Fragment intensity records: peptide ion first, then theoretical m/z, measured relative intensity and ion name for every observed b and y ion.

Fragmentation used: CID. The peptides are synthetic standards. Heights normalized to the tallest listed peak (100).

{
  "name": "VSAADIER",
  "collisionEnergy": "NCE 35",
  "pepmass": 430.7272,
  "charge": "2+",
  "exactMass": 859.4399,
  "productMz": [175.119,187.108,258.145,302.158,304.162,329.182,337.677,381.193,417.246,444.209,532.273,557.293,603.310,674.347,686.336,761.379],
  "y": [2.0,33.0,4.0,2.0,6.0,11.0,9.0,7.0,10.0,4.0,29.0,2.0,33.0,100.0,2.0,29.0],
  "label": ["y1","b2","b3","y5++","y2","b4","y6++","y7++","y3","b5","y4","b6","y5","y6","b7","y7"]
}

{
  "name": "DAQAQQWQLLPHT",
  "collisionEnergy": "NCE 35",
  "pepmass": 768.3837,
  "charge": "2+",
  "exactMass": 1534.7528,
  "productMz": [257.124,315.130,354.177,354.706,386.167,467.261,514.226,580.345,642.284,675.352,708.404,710.870,828.363,894.483,956.422,1022.542,1069.506,1150.600,1182.590,1221.637],
  "y": [14.0,3.0,57.0,5.0,5.0,65.0,5.0,22.0,11.0,11.0,22.0,3.0,12.0,19.0,17.0,15.0,99.0,7.0,100.0,8.0],
  "label": ["y2","b3","y3","y6++","b4","y4","b5","y5","b6","y11++","y6","y12++","b7","y7","b8","y8","b9","y9","b10","y10"]
}

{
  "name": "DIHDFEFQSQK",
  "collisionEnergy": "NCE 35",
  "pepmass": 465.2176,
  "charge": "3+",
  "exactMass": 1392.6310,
  "productMz": [147.113,183.592,229.118,241.106,245.635,275.171,314.640,319.169,362.203,366.177,379.161,383.690,452.695,457.224,481.204,490.262,516.725,560.241,583.267,624.270,628.273,637.330,757.315,766.373,904.384,1032.442],
  "y": [5.0,1.0,4.0,2.0,11.0,3.0,4.0,56.0,76.0,6.0,93.0,4.0,100.0,12.0,9.0,83.0,39.0,11.0,15.0,19.0,16.0,68.0,66.0,3.0,8.0,2.0],
  "label": ["y1","b3++","b2","b4++","y4++","y2","b5++","y5++","y3","b3","b6++","y6++","b7++","y7++","b4","y4","b8++","b9++","y9++","b10++","b5","y5","b6","y6","b7","b8"]
}

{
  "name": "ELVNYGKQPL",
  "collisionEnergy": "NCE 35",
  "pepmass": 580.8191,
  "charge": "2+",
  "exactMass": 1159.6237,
  "productMz": [229.155,243.134,271.668,342.202,353.200,357.213,410.222,456.245,459.756,466.745,485.308,515.272,516.298,542.330,619.309,676.330,705.393,804.425,819.436,918.504,932.484,1029.536],
  "y": [90.7,11.1,3.7,5.6,3.7,3.7,1.9,9.3,11.1,7.4,7.4,75.9,27.8,46.3,16.7,1.9,14.8,14.8,25.9,5.6,100.0,3.7],
  "label": ["y2","b2","y5++","b3","y6++","y3","y7++","b4","y8++","b8++","y4","b9++","y9++","y5","b5","b6","y6","b7","y7","y8","b8","b9"]
}

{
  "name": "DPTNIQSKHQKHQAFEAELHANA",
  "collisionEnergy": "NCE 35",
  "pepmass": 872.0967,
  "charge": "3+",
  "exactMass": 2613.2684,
  "productMz": [412.194,428.178,511.257,525.278,541.262,575.286,639.333,654.321,669.320,707.863,725.358,733.363,756.352,771.892,797.392,807.411,854.400,880.945,884.447,929.969,945.466,973.485,980.985,1001.469,1021.506,1037.514,1045.506,1072.506,1094.056,1102.048,1149.565,1151.078,1170.578,1200.564,1201.602,1206.096,1277.660,1337.623],
  "y": [19.2,7.7,3.8,19.2,15.4,7.7,11.5,15.4,30.8,7.7,19.2,11.5,15.4,34.6,15.4,26.9,100.0,3.8,3.8,7.7,11.5,19.2,7.7,19.2,7.7,19.2,61.5,19.2,19.2,69.2,11.5,11.5,15.4,11.5,11.5,3.8,11.5,7.7],
  "label": ["y4","b4","b9++","y5","b5","b10++","b11++","y6","b6","b12++","y7","y13++","b7","b13++","y14++","b14++","y8","b15++","b8","y16++","b16++","y17++","b17++","y9","b9","y18++","b18++","y10","y19++","b19++","b10","y20++","b20++","y11","y21++","b21++","b11","y12"]
}

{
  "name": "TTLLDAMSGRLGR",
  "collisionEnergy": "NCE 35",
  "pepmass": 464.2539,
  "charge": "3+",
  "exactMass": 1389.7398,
  "productMz": [175.119,203.103,316.187,323.193,388.713,424.232,429.271,481.745,538.287,594.830,615.335,645.379],
  "y": [7.0,14.0,3.5,3.5,1.8,8.8,3.5,28.1,59.7,100.0,1.8,7.0],
  "label": ["y1","b2","b3","y6++","y7++","y8++","b4","y9++","y10++","y11++","b6","y6"]
}

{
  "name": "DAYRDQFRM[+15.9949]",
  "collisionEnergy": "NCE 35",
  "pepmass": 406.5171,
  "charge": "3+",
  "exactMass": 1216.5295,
  "productMz": [187.071,322.154,375.164,434.708,469.223,516.240,526.749,551.759],
  "y": [9.0,2.0,3.0,9.0,5.0,100.0,1.0,2.0],
  "label": ["b2","y2","b6++","y6++","y3","y7++","b8++","y8++"]
}

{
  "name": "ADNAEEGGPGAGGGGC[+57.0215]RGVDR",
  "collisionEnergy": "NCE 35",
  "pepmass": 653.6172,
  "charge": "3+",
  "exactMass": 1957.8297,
  "productMz": [301.114,372.151,438.709,446.236,467.220,495.730,501.194,531.249,608.286,630.237,636.797,665.307,687.258,729.829,744.279,785.819,794.350,829.869,886.890,892.866,969.391],
  "y": [5.0,9.0,2.0,2.0,3.0,14.0,9.0,3.0,25.0,12.0,33.0,100.0,2.0,94.0,3.0,8.0,95.0,28.0,13.0,2.0,1.0],
  "label": ["b3","b4","y8++","y4","y9++","y10++","b5","y11++","y13++","b6","y14++","y15++","b7","y16++","b8","b18++","y17++","y18++","y19++","b20++","b11"]
}

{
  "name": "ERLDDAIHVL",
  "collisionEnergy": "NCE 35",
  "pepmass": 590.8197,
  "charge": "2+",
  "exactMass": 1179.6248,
  "productMz": [231.170,368.229,475.738,514.262,525.272,552.350,629.289,667.377,700.326,813.410,950.469],
  "y": [2.0,6.0,100.0,4.0,64.0,6.0,11.0,2.0,3.0,34.0,5.0],
  "label": ["y2","y3","b8++","b4","b9++","y5","b5","y6","b6","b7","b8"]
}

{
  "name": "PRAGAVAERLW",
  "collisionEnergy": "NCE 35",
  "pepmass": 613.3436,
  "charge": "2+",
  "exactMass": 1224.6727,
  "productMz": [205.097,227.132,254.161,276.666,312.185,318.181,325.198,376.706,382.220,387.219,422.737,451.248,453.257,454.757,474.282,486.767,511.299,552.325,564.817,603.325,623.362,674.362,752.405,773.430,844.468,901.489,908.506,972.526,1021.590],
  "y": [12.0,2.0,18.0,1.0,2.0,5.0,4.0,6.0,4.0,1.0,2.0,2.0,8.0,100.0,40.0,5.0,52.0,32.0,28.0,6.0,15.0,23.0,44.0,20.0,10.0,22.0,2.0,67.0,9.0],
  "label": ["y1","b5++","b2","b6++","b7++","y2","b3","b8++","b4","y6++","y7++","y8++","b5","b9++","y3","y9++","b10++","b6","y10++","y4","b7","y5","b8","y6","y7","y8","b9","y9","b10"]
}

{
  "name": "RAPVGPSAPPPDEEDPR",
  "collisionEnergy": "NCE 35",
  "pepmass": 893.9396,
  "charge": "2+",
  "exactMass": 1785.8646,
  "productMz": [272.172,645.284,736.410,780.370,1051.469,1142.595,1271.638,1400.680,1515.707],
  "y": [31.0,10.0,4.0,1.0,2.0,18.0,3.0,2.0,100.0],
  "label": ["y2","y5","b8","y15++","y9","b12","b13","b14","b15"]
}